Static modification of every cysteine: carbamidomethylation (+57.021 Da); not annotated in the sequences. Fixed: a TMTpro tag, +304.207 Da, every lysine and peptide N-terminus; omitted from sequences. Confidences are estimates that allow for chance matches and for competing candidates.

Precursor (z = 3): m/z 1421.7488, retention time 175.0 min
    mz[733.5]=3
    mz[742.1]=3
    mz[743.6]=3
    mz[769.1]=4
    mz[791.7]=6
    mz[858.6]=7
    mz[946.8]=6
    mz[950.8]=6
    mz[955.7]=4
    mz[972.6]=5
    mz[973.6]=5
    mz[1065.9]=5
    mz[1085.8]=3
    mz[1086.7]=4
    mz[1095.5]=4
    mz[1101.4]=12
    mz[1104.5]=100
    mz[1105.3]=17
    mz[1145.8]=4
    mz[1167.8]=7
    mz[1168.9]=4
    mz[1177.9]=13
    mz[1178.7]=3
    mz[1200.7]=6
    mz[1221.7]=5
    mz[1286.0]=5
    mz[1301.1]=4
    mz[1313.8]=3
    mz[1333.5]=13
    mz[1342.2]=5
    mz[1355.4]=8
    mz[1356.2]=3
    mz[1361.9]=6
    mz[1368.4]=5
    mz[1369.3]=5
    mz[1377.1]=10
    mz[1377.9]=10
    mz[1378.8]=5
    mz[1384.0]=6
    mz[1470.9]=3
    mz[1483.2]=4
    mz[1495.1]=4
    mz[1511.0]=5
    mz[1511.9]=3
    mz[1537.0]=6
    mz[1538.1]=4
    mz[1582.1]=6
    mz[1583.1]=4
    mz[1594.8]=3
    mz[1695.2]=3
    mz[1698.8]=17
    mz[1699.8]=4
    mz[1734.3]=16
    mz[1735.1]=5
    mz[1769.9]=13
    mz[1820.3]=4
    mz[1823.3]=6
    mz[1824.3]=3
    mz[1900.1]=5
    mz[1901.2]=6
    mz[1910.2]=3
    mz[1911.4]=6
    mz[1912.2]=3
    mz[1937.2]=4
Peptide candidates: {"GPVGNEPLVTDVVLQSFPPLPSCEILDINDEQTLPR": "probable, 90%"}
PTMs: only the fixed ones
Theoretical neutral mass: 4262.2105 Da
Mass error: +3.3 ppm
Share of listed intensity explained: 43%
Observed mass: 4262.225 Da
Order not shown by the fragments: G1-P7, L8-V9, T10-D11, L14-Q15, P18-L20, P21-I25, N29-D30, E31-R36
Matched peaks: 1104.5 (y19++), 1333.5 (y23-NH3++), 1177.9 (y20++), 1167.8 (b9+), 1384.0 (b11+), 1582.1 (b13+), 1901.2 (y16+ 13C), 1823.3 (b15+), 1200.7 (y10+), 1900.1 (y16+), 972.6 (y8+), 1583.1 (b13+ 13C), 1168.9 (b9+ 13C), 955.7 (b7+), 743.6 (y6+), 1313.8 (y11+), 1824.3 (b15+ 13C), 1085.8 (y9+), 1910.2 (b16+)

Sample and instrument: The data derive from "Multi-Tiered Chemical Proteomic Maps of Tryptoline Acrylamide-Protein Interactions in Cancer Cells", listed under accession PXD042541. The origin of the sample is Homo sapiens. Conditions of this sample: strain: Ramos; material: cells. Proteins were cut into peptides with trypsin. Method used for fragmentation: CID. Fragment masses are of low resolution, good to about 0.5 m/z.